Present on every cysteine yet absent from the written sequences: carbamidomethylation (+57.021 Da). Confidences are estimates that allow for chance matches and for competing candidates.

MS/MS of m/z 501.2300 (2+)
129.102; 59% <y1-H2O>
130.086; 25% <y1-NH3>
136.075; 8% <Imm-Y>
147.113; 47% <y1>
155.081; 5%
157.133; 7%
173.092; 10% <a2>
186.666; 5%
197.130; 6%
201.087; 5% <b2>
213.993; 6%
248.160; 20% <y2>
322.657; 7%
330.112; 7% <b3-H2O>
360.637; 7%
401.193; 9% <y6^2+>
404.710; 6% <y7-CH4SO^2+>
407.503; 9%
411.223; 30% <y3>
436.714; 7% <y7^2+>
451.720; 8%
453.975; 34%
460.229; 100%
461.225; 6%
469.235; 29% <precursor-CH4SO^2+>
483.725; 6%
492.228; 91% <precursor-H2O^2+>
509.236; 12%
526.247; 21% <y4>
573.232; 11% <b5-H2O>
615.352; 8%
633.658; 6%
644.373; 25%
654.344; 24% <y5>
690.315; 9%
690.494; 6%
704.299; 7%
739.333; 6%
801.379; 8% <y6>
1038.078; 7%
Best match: EAM[Oxidation]KDYTK, 0.90
Modified residues: oxidation on M3
Elemental formula: C42H68N10O16S
Monoisotopic mass: 1000.4535 Da
Mass error: -8.1 ppm
Intensity explained: 59%
Cleavages seen: 7 of 7
From protein: Stress-induced-phosphoprotein 1 (STIP1, P31948)
Location: 439-446
Organism: Homo sapiens
Precursor neutral mass: 1000.445 Da

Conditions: Organism(s): Homo sapiens. The experiment used HCD for fragmentation.